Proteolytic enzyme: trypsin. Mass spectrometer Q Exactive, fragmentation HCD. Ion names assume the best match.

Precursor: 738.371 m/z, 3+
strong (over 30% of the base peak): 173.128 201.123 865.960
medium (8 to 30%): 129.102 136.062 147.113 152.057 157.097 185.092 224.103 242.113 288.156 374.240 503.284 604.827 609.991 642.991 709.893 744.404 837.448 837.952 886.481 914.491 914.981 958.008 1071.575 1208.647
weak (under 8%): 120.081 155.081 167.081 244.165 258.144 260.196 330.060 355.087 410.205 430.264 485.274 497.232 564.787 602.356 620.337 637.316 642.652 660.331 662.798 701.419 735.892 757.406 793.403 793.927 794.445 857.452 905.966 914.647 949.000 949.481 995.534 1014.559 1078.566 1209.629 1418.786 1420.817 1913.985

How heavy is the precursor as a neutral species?
2212.091 Da, where the mass equals 3 times (m/z − 1.00728).

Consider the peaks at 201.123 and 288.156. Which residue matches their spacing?
The interval measures 87.033 and matches serine (S), residue mass 87.032.

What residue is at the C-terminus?
It is lysine (K).

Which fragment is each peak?
y1 = 147.113, y2 = 260.196, y3 = 374.240, y4 = 503.284, y5 = 602.356, y6 = 701.419, y9 = 1014.559, y10 = 1071.575, y11 = 1208.647, y11++ = 604.827, y13 = 1418.786, y13++ = 709.893, y14++ = 793.403, y18+++ = 642.652, b2 = 201.123, b3 = 288.156, y1-H2O = 129.102, y4-H2O = 485.274, y14-H3PO4++ = 744.404, y15-H3PO4++ = 793.927, y16-H3PO4++ = 837.448, y17-H3PO4++ = 865.960, y18-H3PO4++ = 914.491, y19-H3PO4++ = 958.008, a2 = 173.128, PG internal = 155.081, SP-CO internal = 157.097, SP-H2O internal = 167.081, SP internal = 185.092, SPG-H2O internal = 224.103, SPG internal = 242.113, y18+++ isotope = 642.991, y16-H3PO4++ isotope = 837.952

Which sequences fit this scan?
TVSPGSVS[+79.9663]PIHGQGQVVENLK (confidence 99%)